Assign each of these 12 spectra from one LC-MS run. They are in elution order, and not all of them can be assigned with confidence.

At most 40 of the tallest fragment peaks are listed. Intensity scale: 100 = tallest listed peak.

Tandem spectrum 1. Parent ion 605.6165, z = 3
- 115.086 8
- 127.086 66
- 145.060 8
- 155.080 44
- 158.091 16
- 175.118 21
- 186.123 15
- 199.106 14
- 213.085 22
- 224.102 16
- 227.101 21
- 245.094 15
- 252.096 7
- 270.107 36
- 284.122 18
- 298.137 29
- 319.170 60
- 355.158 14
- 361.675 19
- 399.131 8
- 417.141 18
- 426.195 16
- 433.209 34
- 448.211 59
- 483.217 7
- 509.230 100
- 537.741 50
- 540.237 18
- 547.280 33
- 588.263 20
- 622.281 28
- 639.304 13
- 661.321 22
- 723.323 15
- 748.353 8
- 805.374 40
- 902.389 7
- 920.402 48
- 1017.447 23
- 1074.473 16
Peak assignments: 175.12: y1, 319.17: y3, 448.21: y4, 547.28: y5, 661.32: y6, 748.35: y7, 805.37: y8, 920.40: y9, 1017.45: y10, 509.23: y10++, 1074.47: y11, 537.74: y11++, 588.26: y12++, 155.08: b2, 284.12: b3, 355.16: b4, 426.20: b5, 540.24: b6, 639.30: b7, 158.09: y1-NH3, 902.39: y9-H2O, 622.28: b7-NH3, 723.32: b8-NH3, 127.09: a2, 145.06: int GS, 199.11: int PE-CO, 213.09: int PN[Deamidated], 227.10: int PE, 270.11: int GPN[Deamidated], 298.14: int PEA, 483.22: int PEAAN
Suggested sequence: GPEAANVTGPN[Deamidated]GSNVEGSR with an M+1 precursor
Certainty: fairly confident
Modified residues: deamidation on N11
Theoretical neutral mass: 1812.8238 Da
Order not shown by the fragments: G1-P2, G17-S18

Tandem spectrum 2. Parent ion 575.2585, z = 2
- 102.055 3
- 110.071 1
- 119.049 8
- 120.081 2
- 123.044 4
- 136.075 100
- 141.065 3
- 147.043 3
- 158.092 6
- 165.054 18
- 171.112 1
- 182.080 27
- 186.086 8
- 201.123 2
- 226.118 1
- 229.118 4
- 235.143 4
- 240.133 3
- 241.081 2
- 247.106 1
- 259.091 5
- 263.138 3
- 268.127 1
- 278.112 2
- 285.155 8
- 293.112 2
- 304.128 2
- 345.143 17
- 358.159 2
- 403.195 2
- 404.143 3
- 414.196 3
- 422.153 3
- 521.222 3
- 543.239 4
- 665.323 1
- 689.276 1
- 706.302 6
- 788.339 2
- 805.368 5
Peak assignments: 182.08: y1, 345.14: y2, 186.09: b2, 285.16: b3, 414.20: b4, 543.24: b5, 706.30: b6, 805.37: b7, 268.13: b3-NH3, 689.28: b6-NH3, 788.34: b7-NH3, 158.09: a2, 171.11: int AV, 201.12: int VE-CO, 229.12: int VE, 235.14: int YV-CO, 241.08: int EE-H2O, 259.09: int EE, 263.14: int YV, 293.11: int EY, 358.16: int VEE, 404.14: int EEY-H2O, 422.15: int EEY, 521.22: int VEEY, 102.06: imm. E, 136.08: imm. Y
Suggested sequence: NAVEEYVYY
Certainty: confident
Modified residues: none
Theoretical neutral mass: 1148.5026 Da
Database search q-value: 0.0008
Order not shown by the fragments: N1-A2

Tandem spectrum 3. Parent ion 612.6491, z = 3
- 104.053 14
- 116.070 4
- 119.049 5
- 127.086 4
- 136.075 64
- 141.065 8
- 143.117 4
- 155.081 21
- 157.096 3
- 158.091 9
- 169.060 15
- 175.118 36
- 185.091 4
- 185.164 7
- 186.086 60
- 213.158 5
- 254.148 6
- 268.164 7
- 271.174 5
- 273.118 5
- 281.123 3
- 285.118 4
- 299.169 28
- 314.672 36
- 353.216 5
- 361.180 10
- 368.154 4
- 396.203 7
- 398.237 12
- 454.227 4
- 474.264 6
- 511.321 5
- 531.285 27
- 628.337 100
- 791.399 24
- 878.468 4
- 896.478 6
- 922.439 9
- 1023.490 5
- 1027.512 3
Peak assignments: 175.12: y1, 361.18: y3, 474.26: y4, 531.29: y5, 628.34: y6, 314.67: y6++, 791.40: y7, 396.20: y7++, 922.44: y8, 1023.49: y9, 186.09: b2, 299.17: b3, 398.24: b4, 511.32: b5, 273.12: y2-NH3, 169.06: b2-NH3, 896.48: b10-H2O, 1027.51: b11-H2O, 158.09: a2, 271.17: a3, 127.09: int PG-CO, 155.08: int PG, 185.16: int IV-CO, 213.16: int IV, 268.16: int PGI, 454.23: int PGIAD, 104.05: imm. M, 136.08: imm. Y
Suggested sequence: ANIVLSGGTTMYPGIADR
Certainty: confident
Modified residues: none
Theoretical neutral mass: 1834.9247 Da
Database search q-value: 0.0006
Order not shown by the fragments: A1-N2, S6-T9, A16-D17

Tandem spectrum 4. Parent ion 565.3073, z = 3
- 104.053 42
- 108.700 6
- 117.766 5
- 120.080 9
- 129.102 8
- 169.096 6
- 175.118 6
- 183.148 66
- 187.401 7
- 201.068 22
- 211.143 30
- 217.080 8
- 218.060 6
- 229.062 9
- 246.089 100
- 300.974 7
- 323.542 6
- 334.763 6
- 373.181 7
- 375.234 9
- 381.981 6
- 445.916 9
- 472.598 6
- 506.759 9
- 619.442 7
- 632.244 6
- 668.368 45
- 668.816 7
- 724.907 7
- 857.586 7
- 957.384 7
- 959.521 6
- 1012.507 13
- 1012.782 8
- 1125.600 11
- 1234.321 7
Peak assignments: 175.12: y1, 375.23: y3, 1012.51: y9, 506.76: y9++, 1125.60: y10, 668.37: y12++, 445.92: y12+++, 724.91: y13++, 246.09: b2, 229.06: b2-NH3, 183.15: int IP-CO, 211.14: int IP, 217.08: int DT, 104.05: imm. M
Suggested sequence: MNIPILADTNHVISR
Certainty: fairly confident
Modified residues: none
Theoretical neutral mass: 1692.8981 Da
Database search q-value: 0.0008
Order not shown by the fragments: M1-N2, P4-I5, A7-V12, I13-S14

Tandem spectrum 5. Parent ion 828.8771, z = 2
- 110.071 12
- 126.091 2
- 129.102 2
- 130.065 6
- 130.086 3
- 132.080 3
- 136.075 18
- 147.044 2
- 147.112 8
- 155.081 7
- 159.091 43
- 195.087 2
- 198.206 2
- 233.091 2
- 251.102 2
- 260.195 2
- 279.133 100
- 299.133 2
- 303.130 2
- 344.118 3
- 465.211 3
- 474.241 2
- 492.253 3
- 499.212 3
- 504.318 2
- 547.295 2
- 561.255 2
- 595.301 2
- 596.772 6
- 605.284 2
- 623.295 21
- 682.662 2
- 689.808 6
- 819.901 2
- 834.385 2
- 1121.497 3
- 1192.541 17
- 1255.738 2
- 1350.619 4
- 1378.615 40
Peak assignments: 279.13: y2, 465.21: y3, 195.09: b2, 492.25: b5, 623.30: b6, 834.39: b9, 1121.50: b12, 561.26: b12++, 1192.54: b13, 596.77: b13++, 1378.62: b14, 689.81: b14++, 474.24: b5-H2O, 605.28: b6-H2O, 595.30: a6, 1350.62: a14, 155.08: int GP, 299.13: int PGGS, 499.21: int PGGSAE, 110.07: imm. H, 136.08: imm. Y, 159.09: imm. W
Suggested sequence: HGPSLMPGGSAEAWPY
Certainty: fairly confident
Modified residues: none
Theoretical neutral mass: 1655.7402 Da
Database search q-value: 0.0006
Order not shown by the fragments: H1-G2, P3-L5, P7-G9, S10-E12, P15-Y16

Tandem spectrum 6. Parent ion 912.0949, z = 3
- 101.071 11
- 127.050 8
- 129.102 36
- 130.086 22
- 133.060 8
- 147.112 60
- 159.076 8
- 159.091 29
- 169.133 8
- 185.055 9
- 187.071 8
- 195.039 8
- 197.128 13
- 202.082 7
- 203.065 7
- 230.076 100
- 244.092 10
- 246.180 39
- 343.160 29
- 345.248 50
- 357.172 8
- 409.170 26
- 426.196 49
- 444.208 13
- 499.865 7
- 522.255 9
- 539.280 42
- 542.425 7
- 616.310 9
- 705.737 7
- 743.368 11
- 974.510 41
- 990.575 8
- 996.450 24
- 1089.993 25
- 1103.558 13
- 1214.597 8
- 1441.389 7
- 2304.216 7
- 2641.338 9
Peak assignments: 147.11: y1, 246.18: y2, 345.25: y3, 974.51: y9, 1103.56: y10, 616.31: y11++, 996.45: y19++, 230.08: b2, 343.16: b3, 444.21: b4, 743.37: b6, 129.10: y1-H2O, 130.09: y1-NH3, 426.20: b4-H2O, 539.28: b5-H2O, 202.08: a2, 159.08: int DA-CO, 185.06: int SD-H2O, 187.07: int DA, 203.07: int SD, 244.09: int DQ, 101.07: imm. Q, 159.09: imm. W
Suggested sequence: DNLTLWTSDAGVDDQEGN[Deamidated]EQTVVVK
Certainty: leaning
Other possibilities: DNLTLWTSDAGVDDQEGNEQ[Deamidated]TVVVK (doubtful)

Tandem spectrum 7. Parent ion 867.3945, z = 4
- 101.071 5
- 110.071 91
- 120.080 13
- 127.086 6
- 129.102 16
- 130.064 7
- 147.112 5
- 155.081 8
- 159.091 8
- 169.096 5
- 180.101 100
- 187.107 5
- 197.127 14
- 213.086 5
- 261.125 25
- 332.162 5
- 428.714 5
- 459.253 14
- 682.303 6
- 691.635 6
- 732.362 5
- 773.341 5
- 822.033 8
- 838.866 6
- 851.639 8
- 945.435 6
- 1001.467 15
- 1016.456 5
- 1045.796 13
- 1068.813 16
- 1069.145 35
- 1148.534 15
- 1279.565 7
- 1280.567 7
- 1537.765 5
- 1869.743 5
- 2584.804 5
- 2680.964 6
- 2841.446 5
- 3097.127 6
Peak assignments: 147.11: y1, 459.25: y5, 732.36: y7, 1001.47: y10, 1148.53: y11, 1279.57: y12, 1068.81: y29+++, 261.13: b2, 332.16: b3, 691.64: b18+++, 822.03: b21+++, 129.10: y1-H2O, 197.13: b2-CH4SO, 127.09: int GP-CO, 155.08: int GP, 213.09: int PD, 110.07: imm. H, 120.08: imm. F, 1069.15: y29+++ iso1, 1280.57: y12 iso1
Suggested sequence: LM[Oxidation]ASDVNLEDFHGETPYHIMFGPDIC[Carbamidomethyl]GPGTK with an M+2 precursor
Certainty: tentative
Other possibilities: LM[Oxidation]ASDVN[Deamidated]LEDFHGETPYHIMFGPDIC[Carbamidomethyl]GPGTK with an M+1 precursor (tentative)

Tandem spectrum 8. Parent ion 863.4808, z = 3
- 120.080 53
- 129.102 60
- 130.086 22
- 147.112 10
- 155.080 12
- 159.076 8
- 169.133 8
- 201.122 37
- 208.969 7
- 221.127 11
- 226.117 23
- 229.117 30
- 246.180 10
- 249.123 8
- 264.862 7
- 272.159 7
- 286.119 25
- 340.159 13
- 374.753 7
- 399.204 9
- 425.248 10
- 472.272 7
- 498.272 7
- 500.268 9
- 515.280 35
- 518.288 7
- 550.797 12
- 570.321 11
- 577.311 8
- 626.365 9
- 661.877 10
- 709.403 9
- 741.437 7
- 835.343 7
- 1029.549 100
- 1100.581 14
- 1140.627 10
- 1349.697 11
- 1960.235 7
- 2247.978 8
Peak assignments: 147.11: y1, 246.18: y2, 577.31: y5, 1029.55: y9, 515.28: y9++, 1100.58: y10, 550.80: y10++, 229.12: b2, 500.27: b5, 741.44: b7, 570.32: b11++, 129.10: y1-H2O, 130.09: y1-NH3, 201.12: a2, 472.27: a5, 155.08: int PG, 159.08: int TG, 221.13: int TF-CO, 226.12: int PQ, 249.12: int TF, 272.16: int TGI, 286.12: int PGM, 340.16: int PQN, 399.20: int PGMI, 498.27: int PGMIV, 120.08: imm. F
Suggested sequence: VETGILKPGMIVTFAPQNLTTEVK with an M+2 precursor
Certainty: fairly confident
Modified residues: none
Theoretical neutral mass: 2585.4139 Da
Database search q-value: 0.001
Order not shown by the fragments: V1-E2, T3-I5, L6-K7, P8-I11, V12-F14, P16-L19, T20-E22

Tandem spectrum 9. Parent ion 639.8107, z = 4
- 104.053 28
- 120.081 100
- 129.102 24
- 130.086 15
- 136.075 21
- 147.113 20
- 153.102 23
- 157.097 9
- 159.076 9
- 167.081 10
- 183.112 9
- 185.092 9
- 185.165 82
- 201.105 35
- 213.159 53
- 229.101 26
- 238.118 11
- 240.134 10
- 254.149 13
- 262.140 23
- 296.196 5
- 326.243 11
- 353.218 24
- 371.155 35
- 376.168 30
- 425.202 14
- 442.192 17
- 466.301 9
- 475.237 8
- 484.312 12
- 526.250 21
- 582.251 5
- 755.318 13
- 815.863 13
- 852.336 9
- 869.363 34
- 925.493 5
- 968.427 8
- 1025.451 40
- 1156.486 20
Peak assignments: 147.11: y1, 262.14: y2, 425.20: y3, 526.25: y4, 755.32: y6, 869.36: y7, 968.43: y8, 1025.45: y9, 1156.49: y10, 815.86: y14++, 213.16: b2, 326.24: b3, 484.31: b5, 925.49: b10, 129.10: y1-H2O, 130.09: y1-NH3, 852.34: y7-NH3, 466.30: b5-H2O, 185.17: a2, 157.10: int GV, 159.08: int SA, 167.08: int PS-H2O, 185.09: int PS, 201.11: int PM-CO, 229.10: int PM, 371.16: int PSAD, 376.17: int PMF, 442.19: int PSADA, 475.24: int PMFV, 104.05: imm. M, 120.08: imm. F, 136.08: imm. Y
Suggested sequence: VIISAPSADAPMFVMGVNNDTYDK with an M+1 precursor
Certainty: confident
Modified residues: none
Theoretical neutral mass: 2554.2084 Da
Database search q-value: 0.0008
Order not shown by the fragments: V1-I2, S4-A5, P6-A10, P11-V14, N19-D20

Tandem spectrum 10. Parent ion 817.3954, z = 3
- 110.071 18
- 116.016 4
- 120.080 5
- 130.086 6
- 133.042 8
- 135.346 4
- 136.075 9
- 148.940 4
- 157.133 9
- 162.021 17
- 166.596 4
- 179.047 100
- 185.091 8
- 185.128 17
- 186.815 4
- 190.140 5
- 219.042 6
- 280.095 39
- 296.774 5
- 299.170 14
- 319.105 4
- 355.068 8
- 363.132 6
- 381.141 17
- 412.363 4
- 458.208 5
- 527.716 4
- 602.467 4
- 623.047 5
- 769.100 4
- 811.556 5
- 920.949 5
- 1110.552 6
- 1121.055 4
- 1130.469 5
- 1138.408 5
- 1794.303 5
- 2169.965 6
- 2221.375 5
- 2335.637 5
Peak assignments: 179.05: y1, 280.10: y2, 381.14: y3, 185.13: b2, 299.17: b3, 363.13: y3-H2O, 157.13: a2, 110.07: imm. H, 133.04: imm. C(cam), 136.08: imm. Y
Suggested sequence: LANPTYGDLNHLVSVTMSGVTTC[Carbamidomethyl]
Certainty: tentative

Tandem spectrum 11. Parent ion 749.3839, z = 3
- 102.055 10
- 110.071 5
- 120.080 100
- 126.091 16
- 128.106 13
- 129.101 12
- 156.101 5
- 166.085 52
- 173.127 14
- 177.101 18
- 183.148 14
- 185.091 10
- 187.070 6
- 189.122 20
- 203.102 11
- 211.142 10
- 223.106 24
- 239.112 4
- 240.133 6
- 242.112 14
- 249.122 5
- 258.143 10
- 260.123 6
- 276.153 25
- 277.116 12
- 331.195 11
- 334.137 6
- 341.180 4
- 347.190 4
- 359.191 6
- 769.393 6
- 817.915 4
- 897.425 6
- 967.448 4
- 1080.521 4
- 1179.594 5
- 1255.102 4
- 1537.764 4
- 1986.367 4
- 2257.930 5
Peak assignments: 166.09: y1, 223.11: y2, 203.10: b2, 260.12: b3, 359.19: b4, 1537.76: b16, 769.39: b16++, 817.92: b17++, 334.14: y3-H2O, 185.09: b2-H2O, 242.11: b3-H2O, 341.18: b4-H2O, 331.20: a4, 183.15: int PI-CO, 187.07: int EG, 211.14: int PI, 239.11: int TH, 240.13: int TGV-H2O, 249.12: int FE-CO, 258.14: int TGV, 277.12: int FE, 102.06: imm. E, 110.07: imm. H, 120.08: imm. F
Suggested sequence: TTGVVLDSGDGVTHVVPIFEGF
Certainty: fairly confident
Modified residues: none
Theoretical neutral mass: 2245.1267 Da
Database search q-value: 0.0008
Order not shown by the fragments: V5-V16, I18-E20

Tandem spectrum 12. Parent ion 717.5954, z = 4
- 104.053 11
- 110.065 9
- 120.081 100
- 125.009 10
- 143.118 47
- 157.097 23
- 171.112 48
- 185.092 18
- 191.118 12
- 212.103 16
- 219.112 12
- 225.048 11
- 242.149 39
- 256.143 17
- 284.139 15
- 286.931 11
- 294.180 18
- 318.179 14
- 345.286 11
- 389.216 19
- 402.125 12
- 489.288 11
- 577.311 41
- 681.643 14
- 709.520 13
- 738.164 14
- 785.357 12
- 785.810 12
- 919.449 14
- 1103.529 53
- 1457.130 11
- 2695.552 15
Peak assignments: 294.18: y2, 577.31: y4, 919.45: y7, 1103.53: y9, 171.11: b2, 242.15: b3, 389.22: b4, 143.12: a2, 157.10: int PS-CO, 185.09: int PS, 191.12: int AF-CO, 212.10: int PN, 219.11: int AF, 256.14: int PW-CO, 284.14: int PW, 318.18: int VAF, 402.13: int N[Deamidated]GDN, 104.05: imm. M, 120.08: imm. F
Suggested sequence: AVAFVPISGFN[Deamidated]GDNMLEPSPNMPWFK with an M+1 precursor
Certainty: leaning
Other possibilities: AVAFVPISGFNGDN[Deamidated]MLEPSPNMPWFK with an M+1 precursor (doubtful)

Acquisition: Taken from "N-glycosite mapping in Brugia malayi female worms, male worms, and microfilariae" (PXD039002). Species sampled: Brugia malayi. Sample details: material: whole worms; time: adult female; treatment: PNGase F deglycosylation in 18O water; extract: total tryptic peptides (no enrichment). Digested with trypsin. The mass spectrometer used was Q Exactive, with HCD as the fragmentation method.